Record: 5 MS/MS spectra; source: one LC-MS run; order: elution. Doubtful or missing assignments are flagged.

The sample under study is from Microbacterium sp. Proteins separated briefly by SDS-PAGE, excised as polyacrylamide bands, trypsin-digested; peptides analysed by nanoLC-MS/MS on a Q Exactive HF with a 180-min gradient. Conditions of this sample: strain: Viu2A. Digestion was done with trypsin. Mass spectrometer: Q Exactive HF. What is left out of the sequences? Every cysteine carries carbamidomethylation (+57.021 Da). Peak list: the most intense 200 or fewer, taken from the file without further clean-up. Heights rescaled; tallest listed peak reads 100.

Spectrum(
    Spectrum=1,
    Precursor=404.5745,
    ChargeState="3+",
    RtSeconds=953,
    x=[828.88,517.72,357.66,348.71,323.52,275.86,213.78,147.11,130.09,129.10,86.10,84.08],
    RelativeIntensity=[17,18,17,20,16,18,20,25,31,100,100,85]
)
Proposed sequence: KDDRLVPLQK
Confidence: uncertain
Not ruled out: none found
Assignments: 84.08 immonium K-NH3 | 86.10 immonium L/I | 129.10 y(1)-H2O | 130.09 y(1)-NH3 | 147.11 y(1)

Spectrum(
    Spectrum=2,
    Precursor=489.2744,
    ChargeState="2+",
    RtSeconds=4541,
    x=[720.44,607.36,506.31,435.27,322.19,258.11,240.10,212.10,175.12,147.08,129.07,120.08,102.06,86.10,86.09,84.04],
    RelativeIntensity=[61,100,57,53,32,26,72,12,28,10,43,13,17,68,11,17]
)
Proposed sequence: not identified

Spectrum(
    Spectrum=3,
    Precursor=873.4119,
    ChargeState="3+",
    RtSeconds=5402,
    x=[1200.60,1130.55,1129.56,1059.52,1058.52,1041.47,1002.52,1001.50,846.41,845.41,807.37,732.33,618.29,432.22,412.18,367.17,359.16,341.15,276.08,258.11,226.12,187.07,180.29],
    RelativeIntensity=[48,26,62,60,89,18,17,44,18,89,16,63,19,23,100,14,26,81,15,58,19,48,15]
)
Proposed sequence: not identified
A peptide near this m/z would explain some peaks: DAATAPGSYGVYTYAAGGVINADQER [z=3] - 187.07 b(2) | 258.11 b(3) | 359.16 b(4) | 432.22 y(3) | 618.29 y(5) | 732.33 y(6) | 845.41 y(7) | 1001.50 y(9) | 1058.52 y(10) | 1129.56 y(11) | 1200.60 y(12)

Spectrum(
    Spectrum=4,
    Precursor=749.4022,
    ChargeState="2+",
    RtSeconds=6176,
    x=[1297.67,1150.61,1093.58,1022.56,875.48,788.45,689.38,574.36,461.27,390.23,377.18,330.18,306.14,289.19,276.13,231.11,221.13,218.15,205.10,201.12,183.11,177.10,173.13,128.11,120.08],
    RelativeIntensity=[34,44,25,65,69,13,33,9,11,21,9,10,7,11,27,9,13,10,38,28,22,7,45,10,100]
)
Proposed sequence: not identified

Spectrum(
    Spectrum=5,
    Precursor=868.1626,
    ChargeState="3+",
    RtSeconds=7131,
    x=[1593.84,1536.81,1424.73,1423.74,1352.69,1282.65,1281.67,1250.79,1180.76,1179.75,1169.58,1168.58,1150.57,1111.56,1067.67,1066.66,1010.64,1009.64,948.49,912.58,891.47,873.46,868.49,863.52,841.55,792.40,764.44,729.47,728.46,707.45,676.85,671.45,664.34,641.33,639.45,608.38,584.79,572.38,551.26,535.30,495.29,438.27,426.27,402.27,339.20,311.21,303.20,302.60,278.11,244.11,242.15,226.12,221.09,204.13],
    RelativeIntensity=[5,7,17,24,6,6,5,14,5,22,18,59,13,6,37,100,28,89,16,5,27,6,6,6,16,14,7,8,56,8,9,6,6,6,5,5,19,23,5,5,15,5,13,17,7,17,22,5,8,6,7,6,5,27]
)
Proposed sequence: unknown